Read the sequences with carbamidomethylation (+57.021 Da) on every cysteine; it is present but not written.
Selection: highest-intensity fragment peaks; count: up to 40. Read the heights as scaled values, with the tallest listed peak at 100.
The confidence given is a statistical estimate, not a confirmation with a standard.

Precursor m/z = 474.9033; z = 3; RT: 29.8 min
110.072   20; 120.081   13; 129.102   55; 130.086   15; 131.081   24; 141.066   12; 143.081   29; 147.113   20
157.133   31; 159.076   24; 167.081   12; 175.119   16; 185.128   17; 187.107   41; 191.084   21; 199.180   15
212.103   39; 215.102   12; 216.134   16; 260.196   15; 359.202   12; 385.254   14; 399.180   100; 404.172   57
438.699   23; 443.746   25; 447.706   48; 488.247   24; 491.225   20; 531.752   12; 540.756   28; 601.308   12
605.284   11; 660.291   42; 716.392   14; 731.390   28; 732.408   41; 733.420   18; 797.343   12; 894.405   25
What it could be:
1. ASAIVSPHGDESPR (confidence 99%)
Modifications: none; Elemental formula: C59H95N19O22; Error: -1.3 ppm; Intensity explained: 55%; Bonds covered: 9 of 13; Measured neutral mass: 1421.688 Da; Order not fixed by the main ion series: A1-S2, A3-I4, G9-D10, S12-P13
Labelled peaks:
imm(H) 110.07
a2 131.08
b2-H2O 141.07
internal-AI-CO 157.13
b2 159.08
y1 175.12
internal-AI 185.13
internal-VS 187.11
b3-H2O 212.10
y3 359.20
y7++ 399.18
y8-H2O++ 438.70
y8++ 447.71
y4 488.25
y9++ 491.23
y10-H2O++ 531.75
y10++ 540.76
y6 660.29
y8 894.41

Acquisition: The sample derives from Homo sapiens. Fragmented using HCD.